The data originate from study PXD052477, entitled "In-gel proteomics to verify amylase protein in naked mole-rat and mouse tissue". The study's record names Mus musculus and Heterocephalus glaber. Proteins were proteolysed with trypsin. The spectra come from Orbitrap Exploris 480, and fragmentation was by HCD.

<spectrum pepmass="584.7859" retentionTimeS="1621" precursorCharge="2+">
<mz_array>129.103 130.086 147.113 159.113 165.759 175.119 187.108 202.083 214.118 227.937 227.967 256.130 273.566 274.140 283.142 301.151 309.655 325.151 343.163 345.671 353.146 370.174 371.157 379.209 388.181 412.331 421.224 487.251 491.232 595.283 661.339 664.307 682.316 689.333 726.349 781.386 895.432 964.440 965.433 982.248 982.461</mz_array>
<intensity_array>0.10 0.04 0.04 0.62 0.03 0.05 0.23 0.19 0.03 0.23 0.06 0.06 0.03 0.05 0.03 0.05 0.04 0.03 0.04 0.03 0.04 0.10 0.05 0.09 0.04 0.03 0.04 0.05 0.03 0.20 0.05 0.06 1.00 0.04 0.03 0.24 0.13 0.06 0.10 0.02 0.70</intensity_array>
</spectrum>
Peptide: SVSNVSSEFGR
Reliability: very strong
Mods: none
Theoretical neutral mass: 1167.5520 Da
Precursor mass error: +4.5 ppm
Intensity explained: 80%
Bonds covered: 7 of 10
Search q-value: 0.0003
Neutral mass: 1167.557 Da
Residues whose order the peaks leave open: S1-V2, S7-E8, F9-G10
Matched peaks:
159.11  a2
175.12  y1
187.11  b2
202.08  int SN
214.12  int NV
256.13  b3-H2O
274.14  b3
283.14  int VSN-H2O
301.15  int VSN
370.17  b4-H2O
371.16  b4-NH3
379.21  y3
388.18  b4
487.25  b5
595.28  y5
664.31  y6-H2O
682.32  y6
781.39  y7
895.43  y8
965.43  y9-NH3
982.46  y9